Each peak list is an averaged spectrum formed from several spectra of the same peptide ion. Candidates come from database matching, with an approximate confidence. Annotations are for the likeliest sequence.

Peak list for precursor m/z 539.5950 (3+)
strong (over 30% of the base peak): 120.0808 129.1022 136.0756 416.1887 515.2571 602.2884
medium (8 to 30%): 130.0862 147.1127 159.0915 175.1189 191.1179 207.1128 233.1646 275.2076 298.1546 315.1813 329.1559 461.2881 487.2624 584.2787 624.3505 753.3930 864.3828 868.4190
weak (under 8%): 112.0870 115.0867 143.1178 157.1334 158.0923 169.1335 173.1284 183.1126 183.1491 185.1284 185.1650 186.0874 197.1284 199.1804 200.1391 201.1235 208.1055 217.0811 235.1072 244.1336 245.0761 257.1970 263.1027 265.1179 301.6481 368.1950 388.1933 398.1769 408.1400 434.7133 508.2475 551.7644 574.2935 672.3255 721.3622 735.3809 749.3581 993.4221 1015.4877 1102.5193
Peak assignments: {"R-NH3 immonium": 112.0870, "F immonium": 120.0808, "y1-H2O": 129.1022, "y1-NH3": 130.0862, "Y immonium": 136.0756, "y1": 147.1127, "W immonium": 159.0915, "int. SF-CO": 207.1128, "int. DE-CO": 217.0811, "int. SF": 235.1072, "int. DE": 245.0761, "y2-H2O": 257.1970, "int. FD": 263.1027, "y2": 275.2076, "b6 2+": 301.6481, "int. WK": 315.1813, "b3": 329.1559, "y5-H2O 2+": 368.1950, "a4": 388.1933, "b4-H2O": 398.1769, "int. DEY": 408.1400, "b4": 416.1887, "y6 2+": 434.7133, "y3": 461.2881, "a5": 487.2624, "y7 2+": 508.2475, "b5": 515.2571, "y8 2+": 551.7644, "a6": 574.2935, "b6-H2O": 584.2787, "b6": 602.2884, "y4": 624.3505, "a7": 721.3622, "y5-H2O": 735.3809, "b7": 749.3581, "y5": 753.3930, "b8": 864.3828, "y6": 868.4190, "b9": 993.4221, "y7": 1015.4877, "y8": 1102.5193}
Candidates, best first:
* RGDSVSFDEYWKK, 99%
Mods: none | Calculated mass: 1615.7631 Da | Backbone bonds with an ion: 10 of 12 | Taxon: Escherichia coli | Order not shown by the fragments: R1-D3

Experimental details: Species: Escherichia coli. Fragmentation mode: HCD.